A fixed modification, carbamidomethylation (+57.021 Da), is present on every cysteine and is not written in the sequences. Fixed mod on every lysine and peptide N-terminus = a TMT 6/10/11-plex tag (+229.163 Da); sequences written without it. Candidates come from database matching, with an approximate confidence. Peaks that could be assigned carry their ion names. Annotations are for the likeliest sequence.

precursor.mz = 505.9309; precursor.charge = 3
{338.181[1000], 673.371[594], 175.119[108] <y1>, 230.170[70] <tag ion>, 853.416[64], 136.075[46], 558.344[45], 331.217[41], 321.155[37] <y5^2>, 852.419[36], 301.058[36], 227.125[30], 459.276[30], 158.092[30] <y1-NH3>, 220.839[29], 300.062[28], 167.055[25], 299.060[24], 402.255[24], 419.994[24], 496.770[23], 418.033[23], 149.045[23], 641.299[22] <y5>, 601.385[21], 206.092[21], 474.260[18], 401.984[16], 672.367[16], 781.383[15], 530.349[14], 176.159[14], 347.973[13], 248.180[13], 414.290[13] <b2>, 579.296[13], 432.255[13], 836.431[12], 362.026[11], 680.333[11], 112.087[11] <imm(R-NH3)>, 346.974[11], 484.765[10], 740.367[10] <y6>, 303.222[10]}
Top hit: ALQSM[Oxidation]VAEHER (prob. 45%)

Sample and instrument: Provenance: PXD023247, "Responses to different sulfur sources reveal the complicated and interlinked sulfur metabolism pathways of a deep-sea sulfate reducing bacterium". Sample organism: Oceanidesulfovibrio marinus. Sample conditions: run type: fraction series; strain: CS1; material: cells. Proteolysis was carried out with trypsin. Recorded with HCD fragmentation (instrument: Q Exactive Plus).